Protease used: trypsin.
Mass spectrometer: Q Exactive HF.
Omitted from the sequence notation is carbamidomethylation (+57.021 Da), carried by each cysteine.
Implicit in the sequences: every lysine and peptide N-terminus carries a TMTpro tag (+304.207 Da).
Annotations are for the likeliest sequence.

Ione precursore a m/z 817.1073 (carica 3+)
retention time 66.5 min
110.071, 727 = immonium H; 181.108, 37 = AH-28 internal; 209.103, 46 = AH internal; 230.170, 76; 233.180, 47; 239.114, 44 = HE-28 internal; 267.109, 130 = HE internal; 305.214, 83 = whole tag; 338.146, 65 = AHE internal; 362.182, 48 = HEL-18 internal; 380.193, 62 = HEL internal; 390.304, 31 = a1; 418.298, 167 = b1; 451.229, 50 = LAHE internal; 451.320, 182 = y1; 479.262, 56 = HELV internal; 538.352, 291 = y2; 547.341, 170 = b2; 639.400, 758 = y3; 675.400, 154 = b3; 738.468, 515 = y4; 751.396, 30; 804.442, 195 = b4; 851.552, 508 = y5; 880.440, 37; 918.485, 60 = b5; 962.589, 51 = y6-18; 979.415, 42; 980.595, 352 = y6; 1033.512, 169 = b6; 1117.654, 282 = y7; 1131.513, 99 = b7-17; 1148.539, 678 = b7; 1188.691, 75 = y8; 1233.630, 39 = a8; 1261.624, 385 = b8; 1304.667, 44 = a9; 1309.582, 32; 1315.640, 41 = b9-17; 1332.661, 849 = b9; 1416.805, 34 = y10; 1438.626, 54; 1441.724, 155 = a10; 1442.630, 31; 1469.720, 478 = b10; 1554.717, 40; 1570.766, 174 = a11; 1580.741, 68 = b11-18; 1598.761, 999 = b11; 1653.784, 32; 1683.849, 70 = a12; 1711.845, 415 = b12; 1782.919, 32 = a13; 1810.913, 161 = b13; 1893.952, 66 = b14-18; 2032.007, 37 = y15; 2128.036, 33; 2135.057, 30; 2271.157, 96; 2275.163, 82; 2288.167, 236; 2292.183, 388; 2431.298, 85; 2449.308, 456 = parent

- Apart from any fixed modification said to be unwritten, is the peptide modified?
  No, none to report.

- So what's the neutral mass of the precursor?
  Using (m/z − 1.00728) × 3, the mass is 2448.300 Da.

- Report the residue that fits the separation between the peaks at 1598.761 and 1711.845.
  The gap is 113.084, which matches leucine or isoleucine (L/I), residue mass 113.084.

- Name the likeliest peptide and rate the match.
  LEQENDDLAHELVTSK (99%)

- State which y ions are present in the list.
  y1, y2, y3, y4, y5, y6, y7, y8, y10 and y15.

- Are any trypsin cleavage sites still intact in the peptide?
  None were missed.